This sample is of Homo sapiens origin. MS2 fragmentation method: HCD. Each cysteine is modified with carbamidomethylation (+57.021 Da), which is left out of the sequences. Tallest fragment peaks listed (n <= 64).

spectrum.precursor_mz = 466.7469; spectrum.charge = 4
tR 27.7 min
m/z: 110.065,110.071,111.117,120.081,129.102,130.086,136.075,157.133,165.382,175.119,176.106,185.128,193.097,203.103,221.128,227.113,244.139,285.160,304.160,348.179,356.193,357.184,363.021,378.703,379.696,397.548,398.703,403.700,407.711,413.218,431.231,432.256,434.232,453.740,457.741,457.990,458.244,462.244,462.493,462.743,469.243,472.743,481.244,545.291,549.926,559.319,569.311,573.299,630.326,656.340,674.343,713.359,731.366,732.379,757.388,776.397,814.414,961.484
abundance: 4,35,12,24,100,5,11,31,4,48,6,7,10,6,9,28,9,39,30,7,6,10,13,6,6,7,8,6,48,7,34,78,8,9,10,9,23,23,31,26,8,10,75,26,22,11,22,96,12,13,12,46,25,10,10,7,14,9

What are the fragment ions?
b5: 573.299
y3: 432.256
y8 2+: 481.244
y7 2+: 407.711
y1: 175.119
y6: 713.359
y4 2+: 285.160
imm(H): 110.071
y11 3+: 431.231
precursor-NH3 4+: 462.493
y2: 304.160
b2-NH3: 227.113
y9 2+: 545.291
precursor-NH3 4+ isotope: 462.743
imm(F): 120.081
precursor-H2O 4+: 462.244
y4: 569.311
y7: 814.414
y5: 656.340
b6: 674.343
y6 2+: 357.184
b7-H2O: 757.388
b4-NH3 2+: 221.128
b2: 244.139
y8: 961.484
y7-H2O 2+: 398.703
y10 3+: 397.548
y6-H2O 2+: 348.179
TT internal: 203.103

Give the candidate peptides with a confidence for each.
SRLTDTTKFTGSHKER - near certain